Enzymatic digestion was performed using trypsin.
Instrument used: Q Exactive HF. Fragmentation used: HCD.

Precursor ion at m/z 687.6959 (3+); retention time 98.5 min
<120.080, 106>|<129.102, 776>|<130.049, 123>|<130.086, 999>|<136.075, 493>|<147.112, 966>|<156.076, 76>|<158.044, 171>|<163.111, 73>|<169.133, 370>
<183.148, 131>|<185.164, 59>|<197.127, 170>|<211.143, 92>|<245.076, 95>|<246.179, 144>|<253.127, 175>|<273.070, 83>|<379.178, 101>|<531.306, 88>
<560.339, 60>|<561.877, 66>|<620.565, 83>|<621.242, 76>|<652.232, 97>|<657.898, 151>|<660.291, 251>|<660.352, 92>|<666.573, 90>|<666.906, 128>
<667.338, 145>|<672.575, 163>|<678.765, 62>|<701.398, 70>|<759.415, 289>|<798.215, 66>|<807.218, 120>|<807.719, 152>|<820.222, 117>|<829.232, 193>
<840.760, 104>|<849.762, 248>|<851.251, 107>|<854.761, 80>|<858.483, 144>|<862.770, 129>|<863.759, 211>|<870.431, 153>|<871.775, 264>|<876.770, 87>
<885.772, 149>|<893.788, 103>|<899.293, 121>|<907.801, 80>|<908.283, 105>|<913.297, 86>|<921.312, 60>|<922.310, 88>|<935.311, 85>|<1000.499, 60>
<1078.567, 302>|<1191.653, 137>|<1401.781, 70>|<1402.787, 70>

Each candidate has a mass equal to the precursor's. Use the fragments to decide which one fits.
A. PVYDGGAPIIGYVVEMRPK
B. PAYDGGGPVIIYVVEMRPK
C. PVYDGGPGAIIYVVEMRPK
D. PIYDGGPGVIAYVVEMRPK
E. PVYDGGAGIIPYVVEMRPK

Pick A, PVYDGGAPIIGYVVEMRPK. Count the b and y ions that match: 12 for A, 5 for B, 6 for C, 6 for D and 9 for E.

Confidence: near certain
Marked peaks: 147.112 y1, 531.306 y4, 660.352 y5, 759.415 y6, 858.483 y7, 1078.567 y9, 1191.653 y10, 1401.781 y12, 701.398 y12^2+, 197.127 b2, 660.291 b7, 870.431 b9, 129.102 y1-18, 130.086 y1-17, 169.133 a2, 183.148 int PI-28, 211.143 int PI, 136.075 imm(Y), 1402.787 y12 iso1